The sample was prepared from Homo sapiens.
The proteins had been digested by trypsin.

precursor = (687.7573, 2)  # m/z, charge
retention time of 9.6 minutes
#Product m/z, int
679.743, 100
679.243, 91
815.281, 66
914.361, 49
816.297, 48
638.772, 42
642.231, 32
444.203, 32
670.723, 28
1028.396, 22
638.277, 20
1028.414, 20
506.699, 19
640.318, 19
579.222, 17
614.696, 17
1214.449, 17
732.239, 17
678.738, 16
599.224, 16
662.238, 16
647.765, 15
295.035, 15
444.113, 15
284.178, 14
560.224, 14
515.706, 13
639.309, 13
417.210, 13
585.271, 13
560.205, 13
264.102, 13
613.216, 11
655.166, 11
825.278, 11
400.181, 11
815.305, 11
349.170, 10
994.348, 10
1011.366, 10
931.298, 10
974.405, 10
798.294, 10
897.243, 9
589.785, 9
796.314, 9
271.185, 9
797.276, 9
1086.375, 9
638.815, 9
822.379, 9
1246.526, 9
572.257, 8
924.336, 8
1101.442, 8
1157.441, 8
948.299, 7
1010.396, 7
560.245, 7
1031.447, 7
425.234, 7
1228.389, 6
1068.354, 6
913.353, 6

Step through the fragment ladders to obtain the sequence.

Precursor record: m/z 687.7573 | charge 2+ | neutral mass 1373.500 Da.

y ions, from the C-terminus, starting at water plus a proton (19.018):
y? 444.203: +425.185 = an unread stretch
y? 572.257: +128.054 = Q
y? 815.281: +243.024 = Y(+79.97)
y? 914.361: +99.080 = V
y? 1028.396: +114.035 = N
y? 1157.441: +129.045 = E
y? 1214.449: +57.008 = G
What remains between the final y ion and the whole peptide (MH+)? 160.06 = C(+57.02)

b ions: N-terminus first, starting mass one proton (1.007):
b? 560.205: +559.198 = an unread stretch
b? 931.298: +371.093 = an unread stretch
b? 1228.389: +297.091 = perhaps C(+57.02) + H (order unknown)
How far from the last b ion to MH+ minus water? 128.11 = K

So far the sequence reads C(+57.02)GENVY(+79.97)Q(297.091 Da)K, with masses in place of the unread parts.

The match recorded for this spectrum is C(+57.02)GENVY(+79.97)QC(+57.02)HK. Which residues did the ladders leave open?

297.091 = C(+57.02)H (calculated 297.090)
Calculated mass 1373.489 Da; observed 1373.500 Da.

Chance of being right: 0.99
Fragment ions: internal-GENV (400.181); b4-NH3 (444.113); y3 (444.203); b5 (560.205); y4 (572.257); y8++ (579.222); y9-NH3++ (599.224); b9++ (614.696); precursor-H3PO4++ (638.772); precursor-H2O++ (678.738); precursor-NH3++ (679.243); precursor-NH3++ 13C (679.743); y5 (815.281); y6 (914.361); b7 (931.298); y7-NH3 (1011.366); y7 (1028.396); y8 (1157.441); y9 (1214.449); b9 (1228.389)